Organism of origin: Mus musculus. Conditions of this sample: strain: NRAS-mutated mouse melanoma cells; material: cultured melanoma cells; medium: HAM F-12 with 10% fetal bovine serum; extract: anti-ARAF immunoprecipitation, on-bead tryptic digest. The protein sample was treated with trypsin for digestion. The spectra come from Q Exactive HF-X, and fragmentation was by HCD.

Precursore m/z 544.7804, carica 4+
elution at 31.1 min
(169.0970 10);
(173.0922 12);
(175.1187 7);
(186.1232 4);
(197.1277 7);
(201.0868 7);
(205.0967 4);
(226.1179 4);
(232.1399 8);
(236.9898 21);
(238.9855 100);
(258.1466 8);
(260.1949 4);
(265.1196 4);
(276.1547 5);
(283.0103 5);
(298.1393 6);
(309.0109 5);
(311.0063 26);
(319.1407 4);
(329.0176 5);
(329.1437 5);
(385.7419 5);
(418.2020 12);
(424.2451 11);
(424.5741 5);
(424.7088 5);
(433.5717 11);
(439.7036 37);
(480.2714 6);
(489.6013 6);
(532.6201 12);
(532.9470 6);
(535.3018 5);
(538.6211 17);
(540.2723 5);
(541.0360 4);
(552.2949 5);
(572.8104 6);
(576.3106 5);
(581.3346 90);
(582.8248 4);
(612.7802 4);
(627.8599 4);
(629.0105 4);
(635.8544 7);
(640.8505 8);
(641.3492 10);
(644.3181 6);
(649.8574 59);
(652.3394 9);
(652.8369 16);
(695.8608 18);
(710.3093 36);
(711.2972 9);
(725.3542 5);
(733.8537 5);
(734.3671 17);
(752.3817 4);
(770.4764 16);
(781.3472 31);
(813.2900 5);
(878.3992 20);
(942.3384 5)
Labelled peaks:
| m/z | ion |
|---|---|
| 169.0970 | internal-PA |
| 173.0922 | internal-AE-28 |
| 175.1187 | y(1) |
| 201.0868 | internal-AE |
| 226.1179 | internal-QP |
| 232.1399 | y(2) |
| 298.1393 | internal-PAE |
| 418.2020 | y(4) |
| 424.2451 | b(3)-17 |
| 433.5717 | b(11)^3 |
| 439.7036 | y(8)^2 |
| 489.6013 | b(13)^3 |
| 532.6201 | b(14)^3 |
| 540.2723 | precursor-18^4 |
| 552.2949 | b(4)-17 |
| 572.8104 | b(10)-17^2 |
| 640.8505 | b(11)-18^2 |
| 641.3492 | b(11)-17^2 |
| 649.8574 | b(11)^2 |
| 710.3093 | y(6) |
| 781.3472 | y(7) |
| 878.3992 | y(8) |
Peptide call: RQRQPPLLGDHPAEYGEGR
ID confidence: 0.90
PTMs: none; Chemical formula: C93H146N32O29; Bonds covered: 7 of 18; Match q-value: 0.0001; From protein: Heterogeneous nuclear ribonucleoprotein L (Hnrnpl, G5E924); Protein's organism: Mus musculus; Residues whose order the peaks leave open: R1-H11, G16-E17